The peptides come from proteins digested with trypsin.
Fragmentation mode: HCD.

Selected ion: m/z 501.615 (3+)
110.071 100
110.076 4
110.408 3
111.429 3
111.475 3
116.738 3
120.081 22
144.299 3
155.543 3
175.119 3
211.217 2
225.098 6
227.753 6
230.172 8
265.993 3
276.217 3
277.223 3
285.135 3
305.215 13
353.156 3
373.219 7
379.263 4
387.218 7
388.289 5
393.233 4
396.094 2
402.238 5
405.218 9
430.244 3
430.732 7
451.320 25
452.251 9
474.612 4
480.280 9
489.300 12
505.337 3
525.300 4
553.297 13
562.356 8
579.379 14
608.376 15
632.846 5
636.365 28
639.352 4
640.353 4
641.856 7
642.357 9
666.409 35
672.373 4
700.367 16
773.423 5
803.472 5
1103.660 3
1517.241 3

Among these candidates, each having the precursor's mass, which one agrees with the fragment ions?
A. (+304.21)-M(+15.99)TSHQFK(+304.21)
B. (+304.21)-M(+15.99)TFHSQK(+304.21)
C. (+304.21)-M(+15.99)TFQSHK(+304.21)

Select B ((+304.21)-M(+15.99)TFHSQK(+304.21)).

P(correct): 0.99
Peaks accounted for:
* 110.07 = Imm-H
* 120.08 = Imm-F
* 225.10 = HS internal
* 285.14 = FH internal
* 305.22 = whole tag
* 353.16 = HSQ internal
* 393.23 = y4-H2O++
* 402.24 = y4++
* 451.32 = y1
* 452.25 = b1
* 480.28 = prec-CH4SO+++
* 489.30 = b2-CH4SO
* 525.30 = a2
* 553.30 = b2
* 562.36 = y2-NH3
* 579.38 = y2
* 636.37 = b3-CH4SO
* 666.41 = y3
* 672.37 = a3
* 700.37 = b3
* 773.42 = b4-CH4SO
* 803.47 = y4